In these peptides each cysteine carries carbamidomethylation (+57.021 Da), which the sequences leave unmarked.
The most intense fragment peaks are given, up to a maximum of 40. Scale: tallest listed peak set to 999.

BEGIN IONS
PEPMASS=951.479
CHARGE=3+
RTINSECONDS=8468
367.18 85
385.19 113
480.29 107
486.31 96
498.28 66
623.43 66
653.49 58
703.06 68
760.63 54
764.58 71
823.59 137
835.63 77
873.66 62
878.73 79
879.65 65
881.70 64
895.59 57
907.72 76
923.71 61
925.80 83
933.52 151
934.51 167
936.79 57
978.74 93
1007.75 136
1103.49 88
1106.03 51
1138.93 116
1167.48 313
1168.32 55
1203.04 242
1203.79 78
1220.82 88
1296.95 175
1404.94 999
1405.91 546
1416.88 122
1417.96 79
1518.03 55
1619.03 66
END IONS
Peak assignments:
- y4-H2O+, 486.31
- b14++, 760.63
- y6+, 764.58
- b16++, 881.70
- y15-H2O++, 907.72
- y8+, 978.74
- y18++, 1103.49
- y19++, 1138.93
- y20++, 1167.48
- y21++, 1203.04
- y10-NH3+, 1203.79
- y10+, 1220.82
- b23++, 1296.95
Proposed peptide: FSDVAGADEEKQELIEIVDFLKDNK (90%)
Modified residues: none
Molecular formula: C126H198N30O45
Share of listed intensity explained: 30%
Organism: Staphylococcus aureus
Precursor neutral mass: 2851.415 Da
Residues whose order the peaks leave open: F1-V4, D8-L14, V18-D19, F20-D23, N24-K25

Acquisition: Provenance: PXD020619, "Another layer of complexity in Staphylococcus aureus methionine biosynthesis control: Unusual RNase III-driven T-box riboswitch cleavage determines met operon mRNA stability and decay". Sample from Staphylococcus aureus subsp. aureus str. Newman. Sample details: strain: Newman; material: cells; medium: chemically defined medium without methionine; treatment: methionine addition after methionine deprivation; dose: 10 mM methionine; time: 60 min after methionine addition; method: Orbitrap Elite, label-free. Protein digestion was performed with trypsin. The experiment used CID for fragmentation. Fragment m/z values are accurate only to about 0.5.